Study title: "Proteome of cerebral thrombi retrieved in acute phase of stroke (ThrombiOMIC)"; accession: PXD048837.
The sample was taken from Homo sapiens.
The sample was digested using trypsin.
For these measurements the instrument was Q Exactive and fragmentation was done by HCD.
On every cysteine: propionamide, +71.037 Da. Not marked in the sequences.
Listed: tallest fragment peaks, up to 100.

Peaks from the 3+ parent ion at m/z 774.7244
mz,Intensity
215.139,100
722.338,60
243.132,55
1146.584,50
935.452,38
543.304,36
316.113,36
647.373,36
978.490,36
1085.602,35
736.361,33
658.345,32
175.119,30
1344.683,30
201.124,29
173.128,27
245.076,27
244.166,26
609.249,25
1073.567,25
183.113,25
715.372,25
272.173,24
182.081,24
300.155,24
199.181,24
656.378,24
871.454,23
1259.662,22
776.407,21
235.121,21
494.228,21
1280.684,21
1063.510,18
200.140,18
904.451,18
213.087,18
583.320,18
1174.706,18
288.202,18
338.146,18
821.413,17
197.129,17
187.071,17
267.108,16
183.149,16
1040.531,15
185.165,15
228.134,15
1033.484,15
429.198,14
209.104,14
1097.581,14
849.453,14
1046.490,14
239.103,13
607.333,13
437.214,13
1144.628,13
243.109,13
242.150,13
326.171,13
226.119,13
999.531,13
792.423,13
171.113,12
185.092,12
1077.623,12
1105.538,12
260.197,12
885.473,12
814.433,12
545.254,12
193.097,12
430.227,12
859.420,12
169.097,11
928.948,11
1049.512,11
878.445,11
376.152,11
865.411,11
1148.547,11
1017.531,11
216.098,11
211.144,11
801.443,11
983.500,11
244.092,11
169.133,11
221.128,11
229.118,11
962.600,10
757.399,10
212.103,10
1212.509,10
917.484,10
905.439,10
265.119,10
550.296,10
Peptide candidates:
  LEGELVAHEPAIQNVLDM[+15.9949]AEK (99%)
Modified residues: oxidation on M18
Mass error: -2.6 ppm
Explained intensity: 38%
Bonds covered: 12 of 20
Species: Homo sapiens
Precursor neutral mass: 2321.151 Da
Order taken from the database: L1-E2, L5-H8, P10-A11, M18-K21
Peak assignments:
- 494.23: y(4)
- 609.25: y(5)
- 722.34: y(6)
- 821.41: y(7)
- 935.45: y(8)
- 1063.51: y(9)
- 1344.68: y(12)
- 1040.53: y(19)^2+
- 243.13: b(2)
- 300.16: b(3)
- 429.20: b(4)
- 849.45: b(8)
- 978.49: b(9)
- 1146.58: b(11)
- 1259.66: b(12)
- 430.23: y(4)-64
- 239.10: y(4)-17^2+
- 545.25: y(5)-64
- 658.35: y(6)-64
- 871.45: y(8)-64
- 1046.49: y(9)-17
- 1280.68: y(12)-64
- 215.14: a(2)
- 316.11: internal EGE
- 338.15: internal AHE
- 376.15: internal LDM[+15.9949]
- 437.21: internal VAHE